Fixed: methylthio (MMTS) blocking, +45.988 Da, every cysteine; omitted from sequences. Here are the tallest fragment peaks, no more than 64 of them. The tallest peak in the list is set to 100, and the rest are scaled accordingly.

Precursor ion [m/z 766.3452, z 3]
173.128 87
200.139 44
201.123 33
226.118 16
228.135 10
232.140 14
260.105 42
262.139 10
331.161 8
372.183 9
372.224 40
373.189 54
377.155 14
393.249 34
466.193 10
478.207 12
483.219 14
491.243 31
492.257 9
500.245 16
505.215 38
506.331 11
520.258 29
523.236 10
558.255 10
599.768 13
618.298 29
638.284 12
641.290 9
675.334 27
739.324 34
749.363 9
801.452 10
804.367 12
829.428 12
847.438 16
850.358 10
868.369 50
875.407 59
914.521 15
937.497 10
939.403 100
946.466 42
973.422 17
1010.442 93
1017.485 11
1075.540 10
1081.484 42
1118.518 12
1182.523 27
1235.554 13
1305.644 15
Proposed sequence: SINNAEADSAAATAAAETM(ox)TQDK, probability 0.99
Molecular formula: C90H149N27O41S; Calculated mass: 2296.0125 Da; Cleavages seen: 12 of 22; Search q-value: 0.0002; Protein match: Protein SLA2 (SLA2, P33338); Position in protein: 547-569; Taxon: Saccharomyces cerevisiae
Explained peaks:
173.128 87 a_2
200.139 44 internal-IN-CO
201.123 33 b_2
226.118 16 ?
228.135 10 internal-IN
232.140 14 ?
260.105 42 ?
262.139 10 y_2
331.161 8 ?
372.183 9 y_3-H2O
372.224 40 ?
373.189 54 ?
377.155 14 ?
393.249 34 ?
466.193 10 ?
478.207 12 ?
483.219 14 b_5-NH3
491.243 31 y_4
492.257 9 ?
500.245 16 b_5
505.215 38 ?
506.331 11 ?
520.258 29 ?
523.236 10 ?
558.255 10 ?
599.768 13 ?
618.298 29 ?
638.284 12 y_5
641.290 9 ?
675.334 27 ?
739.324 34 y_6
749.363 9 ?
801.452 10 ?
804.367 12 y_7-CH4SO
829.428 12 ?
847.438 16 ?
850.358 10 y_7-H2O
868.369 50 y_7
875.407 59 y_8-CH4SO
914.521 15 ?
937.497 10 ?
939.403 100 y_8
946.466 42 ?
973.422 17 b_10
1010.442 93 y_9
1017.485 11 y_10-CH4SO
1075.540 10 ?
1081.484 42 y_10
1118.518 12 ?
1182.523 27 y_11
1235.554 13 y_12-H2O
1305.644 15 ?

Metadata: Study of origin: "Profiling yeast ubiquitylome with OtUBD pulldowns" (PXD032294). Species of origin: Saccharomyces cerevisiae. The sample: material: whole cell lysate, affinity pulldown eluate; medium: YPD; time: mid-exponential phase. For digestion, trypsin was used. Acquisition instrument: Q Exactive.